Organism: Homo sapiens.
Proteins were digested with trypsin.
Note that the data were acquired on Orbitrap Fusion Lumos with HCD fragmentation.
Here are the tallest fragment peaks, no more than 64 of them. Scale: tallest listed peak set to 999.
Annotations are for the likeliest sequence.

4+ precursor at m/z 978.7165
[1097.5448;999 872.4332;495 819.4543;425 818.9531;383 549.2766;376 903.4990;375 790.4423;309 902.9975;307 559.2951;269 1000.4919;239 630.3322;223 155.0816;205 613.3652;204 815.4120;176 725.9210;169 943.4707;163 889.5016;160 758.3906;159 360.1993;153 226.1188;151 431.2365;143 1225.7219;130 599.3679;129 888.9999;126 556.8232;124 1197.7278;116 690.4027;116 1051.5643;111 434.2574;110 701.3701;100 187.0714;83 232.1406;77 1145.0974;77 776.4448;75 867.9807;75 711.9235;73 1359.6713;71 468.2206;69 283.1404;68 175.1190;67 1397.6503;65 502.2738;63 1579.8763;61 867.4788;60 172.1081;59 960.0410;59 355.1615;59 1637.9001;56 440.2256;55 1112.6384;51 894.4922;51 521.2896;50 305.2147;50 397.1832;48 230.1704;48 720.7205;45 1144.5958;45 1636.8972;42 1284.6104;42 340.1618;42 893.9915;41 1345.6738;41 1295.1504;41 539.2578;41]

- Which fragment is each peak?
  175.12 -> y1, 232.14 -> y2, 360.20 -> y4, 431.24 -> y5, 502.27 -> y6, 559.30 -> y7, 630.33 -> y8, 701.37 -> y9, 758.39 -> y10, 815.41 -> y11, 872.43 -> y12, 943.47 -> y13, 1000.49 -> y14, 1097.54 -> y15, 549.28 -> y15 2+, 1397.65 -> y19, 434.26 -> b1, 521.29 -> b2, 1112.64 -> b7, 556.82 -> b7 2+, 1225.72 -> b8, 613.37 -> b8 2+, 690.40 -> b10 2+, 725.92 -> b11 2+, 1579.88 -> b12, 790.44 -> b12 2+, 1636.90 -> b13, 818.95 -> b13 2+, 867.48 -> b14 2+, 903.00 -> b15 2+, 893.99 -> b15-H2O 2+, 894.49 -> b15-NH3 2+, 1051.56 -> b18-H3PO4 2+, 1144.60 -> b20-H3PO4 2+, 1197.73 -> a8, 155.08 -> int PG, 187.07 -> int EG, 226.12 -> int PGA, 283.14 -> int PGAG, 340.16 -> int PGAGG, 355.16 -> int PGAE, 397.18 -> int PGAGGG, 305.21 -> tag ion, 819.45 -> b13 2+ isotope, 867.98 -> b14 2+ isotope, 903.50 -> b15 2+ isotope, 1145.10 -> b20-H3PO4 2+ isotope, 1637.90 -> b13 isotope

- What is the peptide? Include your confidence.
  [+304.2071]-ESPRPLQLPGAEGPAIS[+79.9663]DGEEGGGEPGAGGGAAGAAGAGR, 99%

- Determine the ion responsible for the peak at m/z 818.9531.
  For m/z 818.9531, the assignment is b13 2+: the first 13 residues (ESPRPLQLPGAEG), charge 2+.